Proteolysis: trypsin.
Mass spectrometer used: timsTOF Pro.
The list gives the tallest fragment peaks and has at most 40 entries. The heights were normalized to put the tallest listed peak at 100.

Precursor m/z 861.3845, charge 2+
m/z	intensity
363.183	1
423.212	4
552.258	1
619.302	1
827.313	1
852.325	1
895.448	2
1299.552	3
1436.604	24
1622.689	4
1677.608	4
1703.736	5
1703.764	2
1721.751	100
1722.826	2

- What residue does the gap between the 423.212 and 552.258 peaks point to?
  Spacing 129.046 -> glutamate (E), residue mass 129.043.

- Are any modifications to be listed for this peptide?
  Yes, it carries carbamidomethylation on C5.

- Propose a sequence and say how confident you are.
  1. VWHEC(cam)DYLQQTDK (confidence 99%)

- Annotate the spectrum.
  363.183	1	y3
423.212	4	b3
552.258	1	b4
619.302	1	y5
827.313	1	b6
852.325	1	unassigned
895.448	2	y7
1299.552	3	y10
1436.604	24	y11
1622.689	4	y12
1677.608	4	unassigned
1703.736	5	unassigned
1703.764	2	unassigned
1721.751	100	prec
1722.826	2	unassigned

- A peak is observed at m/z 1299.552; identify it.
  m/z 1299.552, ion y10, the last 10 residues (ECDYLQQTDK), charge 1+.

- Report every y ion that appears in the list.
  y3, y5, y7, y10, y11 and y12.

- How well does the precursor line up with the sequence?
  The error is +1.7 ppm, given a calculated m/z of 861.3830.